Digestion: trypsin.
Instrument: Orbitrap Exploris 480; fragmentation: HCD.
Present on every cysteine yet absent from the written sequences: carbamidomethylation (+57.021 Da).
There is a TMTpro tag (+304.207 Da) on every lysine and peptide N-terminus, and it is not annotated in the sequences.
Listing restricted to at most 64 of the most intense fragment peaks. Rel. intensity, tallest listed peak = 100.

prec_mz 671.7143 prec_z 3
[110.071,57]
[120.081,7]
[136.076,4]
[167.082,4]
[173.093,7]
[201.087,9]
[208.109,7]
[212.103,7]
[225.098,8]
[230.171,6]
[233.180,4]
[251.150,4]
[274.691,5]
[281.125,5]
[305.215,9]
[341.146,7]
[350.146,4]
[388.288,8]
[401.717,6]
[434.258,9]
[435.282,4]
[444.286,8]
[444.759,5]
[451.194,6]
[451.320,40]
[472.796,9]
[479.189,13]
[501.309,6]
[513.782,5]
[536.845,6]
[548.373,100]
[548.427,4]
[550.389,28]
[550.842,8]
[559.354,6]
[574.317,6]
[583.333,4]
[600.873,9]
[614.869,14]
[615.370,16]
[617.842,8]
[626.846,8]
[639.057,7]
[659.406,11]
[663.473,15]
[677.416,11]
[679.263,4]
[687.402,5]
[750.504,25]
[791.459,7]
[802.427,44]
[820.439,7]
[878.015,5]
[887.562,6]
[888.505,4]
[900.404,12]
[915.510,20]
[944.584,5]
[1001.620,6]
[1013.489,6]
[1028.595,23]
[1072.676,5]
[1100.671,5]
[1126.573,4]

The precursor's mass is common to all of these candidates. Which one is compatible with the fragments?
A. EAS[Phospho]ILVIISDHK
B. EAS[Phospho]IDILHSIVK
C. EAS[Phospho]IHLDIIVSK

EAS[Phospho]IDILHSIVK, choice B. Matching b and y ions: 2 for A, 10 for B and 3 for C.

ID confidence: very high
Peaks accounted for:
  110.071 immonium H
  802.427 b5-H3PO4
  451.320 y1
  550.389 y2
  750.504 y4
  1028.595 b7-H3PO4
  915.510 b6-H3PO4
  663.473 y3
  900.404 b5
  305.215 intact tag
  434.258 b1
  225.098 int(HS)
  626.846 b9-H3PO4++
  444.286 y5++
  639.057 precursor-H3PO4+++
  1013.489 b6
  574.317 b3-H3PO4
  887.562 y5
  687.402 b4-H3PO4
  435.282 y5-H2O++
  583.333 b8-H3PO4++
  251.150 int(LH)
  1126.573 b7